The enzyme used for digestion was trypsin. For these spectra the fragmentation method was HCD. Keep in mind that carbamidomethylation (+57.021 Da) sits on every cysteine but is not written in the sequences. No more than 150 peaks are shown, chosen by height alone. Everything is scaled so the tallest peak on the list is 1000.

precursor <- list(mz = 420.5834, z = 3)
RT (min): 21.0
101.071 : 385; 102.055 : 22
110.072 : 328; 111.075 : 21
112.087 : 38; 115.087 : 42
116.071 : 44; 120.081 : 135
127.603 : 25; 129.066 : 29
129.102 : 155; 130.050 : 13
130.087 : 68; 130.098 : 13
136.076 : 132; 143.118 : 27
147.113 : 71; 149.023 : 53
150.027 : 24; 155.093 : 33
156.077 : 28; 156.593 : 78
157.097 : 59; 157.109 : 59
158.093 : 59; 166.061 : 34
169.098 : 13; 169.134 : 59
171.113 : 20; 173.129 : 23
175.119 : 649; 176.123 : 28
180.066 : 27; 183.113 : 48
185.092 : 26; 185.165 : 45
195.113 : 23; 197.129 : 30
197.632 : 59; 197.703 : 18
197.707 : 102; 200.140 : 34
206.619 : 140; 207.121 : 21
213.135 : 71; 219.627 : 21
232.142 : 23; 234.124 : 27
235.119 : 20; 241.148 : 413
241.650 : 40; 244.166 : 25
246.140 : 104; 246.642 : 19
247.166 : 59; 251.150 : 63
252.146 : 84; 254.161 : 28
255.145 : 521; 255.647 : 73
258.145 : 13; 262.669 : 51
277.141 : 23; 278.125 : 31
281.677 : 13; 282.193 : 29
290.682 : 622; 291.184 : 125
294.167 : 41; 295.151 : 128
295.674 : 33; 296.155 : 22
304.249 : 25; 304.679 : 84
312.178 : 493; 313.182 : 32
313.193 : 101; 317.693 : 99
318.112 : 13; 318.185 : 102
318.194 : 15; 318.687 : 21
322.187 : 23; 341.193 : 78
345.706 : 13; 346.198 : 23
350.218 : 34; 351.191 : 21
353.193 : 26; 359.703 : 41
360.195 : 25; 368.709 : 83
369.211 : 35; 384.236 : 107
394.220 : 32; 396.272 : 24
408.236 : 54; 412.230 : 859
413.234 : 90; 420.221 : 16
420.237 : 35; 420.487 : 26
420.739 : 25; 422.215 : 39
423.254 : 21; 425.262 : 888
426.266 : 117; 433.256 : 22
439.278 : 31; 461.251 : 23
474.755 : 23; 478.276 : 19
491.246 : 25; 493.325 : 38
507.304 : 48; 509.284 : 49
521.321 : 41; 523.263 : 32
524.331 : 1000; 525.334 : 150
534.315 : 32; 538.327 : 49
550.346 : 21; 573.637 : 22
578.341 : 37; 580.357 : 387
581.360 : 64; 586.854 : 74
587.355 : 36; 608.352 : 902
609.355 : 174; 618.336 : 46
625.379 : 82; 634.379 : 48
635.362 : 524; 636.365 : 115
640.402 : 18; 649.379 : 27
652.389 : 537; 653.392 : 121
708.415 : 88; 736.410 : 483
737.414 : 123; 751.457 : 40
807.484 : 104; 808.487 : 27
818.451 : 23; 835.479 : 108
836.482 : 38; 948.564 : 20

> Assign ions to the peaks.
101.071: immonium Q, 110.072: immonium H, 111.075: immonium H iso1, 112.087: immonium R-NH3, 156.593: y2++, 157.097: a2, 157.109: y1-H2O, 158.093: y1-NH3, 169.098: AP internal, 169.134: PV-CO internal, 175.119: y1, 176.123: y1 iso1, 185.092: b2, 197.129: PV internal, 206.619: b4++, 207.121: b4++ iso1, 213.135: y3++, 246.140: b5-H2O++, 246.642: b5-H2O++ iso1, 251.150: IH internal, 254.161: PR internal, 255.145: b5++, 255.647: b5++ iso1, 262.669: y4++, 294.167: y2-H2O, 295.151: y2-NH3, 295.674: b6-H2O++, 296.155: y2-NH3 iso1, 304.679: b6++, 312.178: y2, 313.182: y2 iso1, 318.185: y5-NH3++, 318.687: y5-NH3++ iso1, 341.193: b3, 350.218: VIH internal, 359.703: b7-H2O++, 360.195: b7-NH3++, 368.709: b7++, 369.211: b7++ iso1, 384.236: a4, 394.220: b4-H2O, 408.236: y3-NH3, 412.230: b4, 413.234: b4 iso1, 425.262: y3, 426.266: y3 iso1, 478.276: QVIH internal, 507.304: y4-NH3, 509.284: b5, 521.321: PRAPV internal, 524.331: y4, 525.334: y4 iso1, 538.327: y9++, 578.341: y10-NH3++, 580.357: a6, 581.360: a6 iso1, 586.854: y10++, 587.355: y10++ iso1, 608.352: b6, 609.355: b6 iso1, 635.362: y5-NH3, 636.365: y5-NH3 iso1, 649.379: PRAPVQ internal, 652.389: y5, 653.392: y5 iso1, 708.415: a7, 736.410: b7, 737.414: b7 iso1, 751.457: y6, 807.484: a8, 808.487: a8 iso1, 818.451: b8-NH3, 835.479: b8, 836.482: b8 iso1, 948.564: b9

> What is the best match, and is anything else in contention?
SPRAPVQVIHR [0.99]

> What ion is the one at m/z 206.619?
The peak at m/z 206.619 comes from b4++, that is, the first 4 residues (SPRA), charge 2+.

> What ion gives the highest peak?
The peak at m/z 524.331 is assigned to y4, which represents the last 4 residues (VIHR), charge 1+.

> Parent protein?
Proteasomal ATPase-associated factor 1 (PAAF1, Q9BRP4), residues 310 to 320.